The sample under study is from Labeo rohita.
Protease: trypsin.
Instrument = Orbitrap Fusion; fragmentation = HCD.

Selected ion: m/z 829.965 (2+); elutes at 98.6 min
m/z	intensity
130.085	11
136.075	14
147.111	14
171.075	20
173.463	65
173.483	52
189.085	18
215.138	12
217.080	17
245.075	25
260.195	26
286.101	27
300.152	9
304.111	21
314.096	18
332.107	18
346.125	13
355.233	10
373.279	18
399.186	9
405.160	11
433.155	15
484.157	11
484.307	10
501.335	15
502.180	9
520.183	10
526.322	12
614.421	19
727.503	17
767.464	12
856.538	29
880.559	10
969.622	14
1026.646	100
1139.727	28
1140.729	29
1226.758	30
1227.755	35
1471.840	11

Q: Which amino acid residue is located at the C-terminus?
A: The residue is lysine (K).

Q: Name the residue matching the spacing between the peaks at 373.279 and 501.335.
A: The two peaks differ by 128.056; this matches glutamine (Q), residue mass 128.059.

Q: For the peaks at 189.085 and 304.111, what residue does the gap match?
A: The gap is 115.026, which matches aspartate (D), residue mass 115.027.

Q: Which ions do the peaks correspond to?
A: 147.111 is y1+, 260.195 is y2+, 373.279 is y3+, 501.335 is y4+, 614.421 is y5+, 727.503 is y6+, 856.538 is y7+, 969.622 is y8+, 1026.646 is y9+, 1139.727 is y10+, 1226.758 is y11+, 189.085 is b2+, 304.111 is b3+, 433.155 is b4+, 520.183 is b5+, 130.085 is y1-NH3+, 484.307 is y4-NH3+, 171.075 is b2-H2O+, 286.101 is b3-H2O+, 405.160 is a4+, 217.080 is int(TD), 245.075 is int(DE), 300.152 is int(GLE), 314.096 is int(DES-H2O), 332.107 is int(DES), 355.233 is int(ILQ), 1140.729 is y10+ 13C, 1227.755 is y11+ 13C

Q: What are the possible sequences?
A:
* STDESLGLEILQIIK - 0.99

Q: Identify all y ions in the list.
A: y1, y2, y3, y4, y5, y6, y7, y8, y9, y10 and y11.

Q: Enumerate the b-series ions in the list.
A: b2, b3, b4 and b5.

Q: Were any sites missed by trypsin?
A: Missed cleavages: none.